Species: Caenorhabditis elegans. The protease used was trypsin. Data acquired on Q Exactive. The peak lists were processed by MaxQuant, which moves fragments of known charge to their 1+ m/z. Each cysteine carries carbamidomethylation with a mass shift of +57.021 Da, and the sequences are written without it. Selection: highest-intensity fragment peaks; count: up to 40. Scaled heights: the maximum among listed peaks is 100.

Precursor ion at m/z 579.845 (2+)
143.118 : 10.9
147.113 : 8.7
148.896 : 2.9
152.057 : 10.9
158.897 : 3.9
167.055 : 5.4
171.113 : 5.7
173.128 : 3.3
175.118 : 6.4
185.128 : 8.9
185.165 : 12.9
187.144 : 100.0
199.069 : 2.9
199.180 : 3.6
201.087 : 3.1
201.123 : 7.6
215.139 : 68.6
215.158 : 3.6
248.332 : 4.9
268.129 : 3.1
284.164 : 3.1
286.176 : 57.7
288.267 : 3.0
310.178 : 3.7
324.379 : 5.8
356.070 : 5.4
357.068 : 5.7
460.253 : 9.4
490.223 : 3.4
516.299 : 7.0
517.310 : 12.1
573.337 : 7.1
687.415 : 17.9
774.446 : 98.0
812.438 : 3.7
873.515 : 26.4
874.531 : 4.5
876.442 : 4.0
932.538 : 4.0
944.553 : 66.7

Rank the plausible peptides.
TLAVSGLSVVGR
Estimated probability: 99%

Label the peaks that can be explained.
{"int. AV-CO": 143.118, "int. AV": 171.113, "int. LS-CO": 173.128, "y1": 175.118, "int. LA": 185.128, "a2": 187.144, "int. LS": 201.123, "b2": 215.139, "b3": 286.176, "y5": 517.310, "y7": 687.415, "y8": 774.446, "y9": 873.515, "y10": 944.553}